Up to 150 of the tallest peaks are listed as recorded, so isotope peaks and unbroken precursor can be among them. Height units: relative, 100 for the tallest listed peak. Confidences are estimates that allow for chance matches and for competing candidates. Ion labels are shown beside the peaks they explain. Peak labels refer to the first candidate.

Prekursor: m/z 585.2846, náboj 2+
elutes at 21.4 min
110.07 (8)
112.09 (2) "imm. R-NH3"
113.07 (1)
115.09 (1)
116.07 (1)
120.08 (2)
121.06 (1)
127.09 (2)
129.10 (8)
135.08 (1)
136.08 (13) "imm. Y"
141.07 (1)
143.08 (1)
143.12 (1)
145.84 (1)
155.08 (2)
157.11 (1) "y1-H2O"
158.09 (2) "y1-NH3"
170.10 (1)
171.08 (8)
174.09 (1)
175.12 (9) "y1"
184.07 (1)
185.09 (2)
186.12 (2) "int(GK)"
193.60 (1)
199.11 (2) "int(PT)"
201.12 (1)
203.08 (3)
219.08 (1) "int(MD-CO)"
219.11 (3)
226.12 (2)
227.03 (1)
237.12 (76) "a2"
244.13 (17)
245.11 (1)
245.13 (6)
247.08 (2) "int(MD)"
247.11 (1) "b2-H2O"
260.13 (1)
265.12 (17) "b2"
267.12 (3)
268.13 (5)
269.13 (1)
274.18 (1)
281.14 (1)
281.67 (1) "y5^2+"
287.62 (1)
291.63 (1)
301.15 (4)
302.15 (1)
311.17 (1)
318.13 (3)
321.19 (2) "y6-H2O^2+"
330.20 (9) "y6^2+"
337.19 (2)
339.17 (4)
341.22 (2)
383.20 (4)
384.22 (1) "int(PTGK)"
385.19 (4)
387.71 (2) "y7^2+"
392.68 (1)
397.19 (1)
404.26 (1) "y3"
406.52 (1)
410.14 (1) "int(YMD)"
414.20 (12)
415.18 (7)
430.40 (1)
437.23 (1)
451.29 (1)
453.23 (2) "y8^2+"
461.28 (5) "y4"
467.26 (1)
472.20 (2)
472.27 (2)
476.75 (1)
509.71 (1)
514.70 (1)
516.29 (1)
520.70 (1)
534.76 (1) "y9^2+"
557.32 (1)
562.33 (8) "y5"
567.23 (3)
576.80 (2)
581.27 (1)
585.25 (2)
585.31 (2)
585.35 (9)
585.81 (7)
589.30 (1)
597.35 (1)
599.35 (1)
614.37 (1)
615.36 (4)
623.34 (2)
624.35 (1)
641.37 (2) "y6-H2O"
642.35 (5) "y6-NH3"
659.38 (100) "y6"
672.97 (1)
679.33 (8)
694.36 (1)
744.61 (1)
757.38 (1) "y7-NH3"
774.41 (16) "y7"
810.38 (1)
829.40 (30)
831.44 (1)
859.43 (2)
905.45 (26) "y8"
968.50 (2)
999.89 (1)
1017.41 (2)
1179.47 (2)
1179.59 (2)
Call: TYMDPTGKTR
Confidence in the match: firm
Molecular formula: C49H80N14O17S
Calculated mass: 1168.5547 Da
Intensity explained: 56%
Bonds covered: 8 of 9
From protein: ADP-sugar pyrophosphatase (NUDT5, Q9UKK9)
Location: 35-44

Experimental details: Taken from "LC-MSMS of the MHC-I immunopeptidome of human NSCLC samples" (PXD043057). The sample was taken from Homo sapiens. Recorded for this sample: material: lung tumor tissue; clinical group: non-small cell lung carcinoma; extract: MHC class I immunoprecipitation (W6/32), eluted peptides. Note that the peptides were measured with no protease digestion. What were the spectra measured on? orbitrap.